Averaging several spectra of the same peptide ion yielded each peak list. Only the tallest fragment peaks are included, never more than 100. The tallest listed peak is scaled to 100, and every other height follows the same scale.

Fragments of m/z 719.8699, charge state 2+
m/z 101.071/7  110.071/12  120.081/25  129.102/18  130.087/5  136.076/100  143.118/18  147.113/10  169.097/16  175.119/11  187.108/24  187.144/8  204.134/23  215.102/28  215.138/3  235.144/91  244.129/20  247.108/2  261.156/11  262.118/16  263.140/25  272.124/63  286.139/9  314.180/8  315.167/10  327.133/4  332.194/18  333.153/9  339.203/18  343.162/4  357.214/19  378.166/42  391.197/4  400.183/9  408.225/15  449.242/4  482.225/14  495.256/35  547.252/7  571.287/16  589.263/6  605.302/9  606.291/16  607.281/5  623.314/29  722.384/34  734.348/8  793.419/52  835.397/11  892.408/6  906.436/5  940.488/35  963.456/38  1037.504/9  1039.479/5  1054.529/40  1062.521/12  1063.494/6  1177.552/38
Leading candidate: VDGLNFAVQYQGK (prob. 0.99)
Molecular formula: C65H99N17O20
Theoretical neutral mass: 1437.7252 Da
Backbone bonds with an ion: 11 of 12
Organism: Escherichia coli
Order not shown by the fragments: V1-D2
Identified fragments:
* 101.071 = imm. Q
* 120.081 = imm. F
* 129.102 = y1-H2O
* 130.087 = y1-NH3
* 136.076 = imm. Y
* 147.113 = y1
* 187.108 = a2
* 204.134 = y2
* 215.102 = b2
* 244.129 = a3
* 262.118 = NF internal
* 272.124 = b3
* 286.139 = DGL internal
* 314.180 = y3-H2O
* 315.167 = y3-NH3
* 332.194 = y3
* 333.153 = NFA internal
* 391.197 = VQY internal
* 400.183 = DGLN internal
* 482.225 = b5-NH3
* 495.256 = y4
* 606.291 = y5-NH3
* 623.314 = y5
* 722.384 = y6
* 793.419 = y7
* 940.488 = y8
* 1037.504 = y9-NH3
* 1054.529 = y9

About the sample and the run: Sample from Escherichia coli. The spectra were recorded with HCD fragmentation.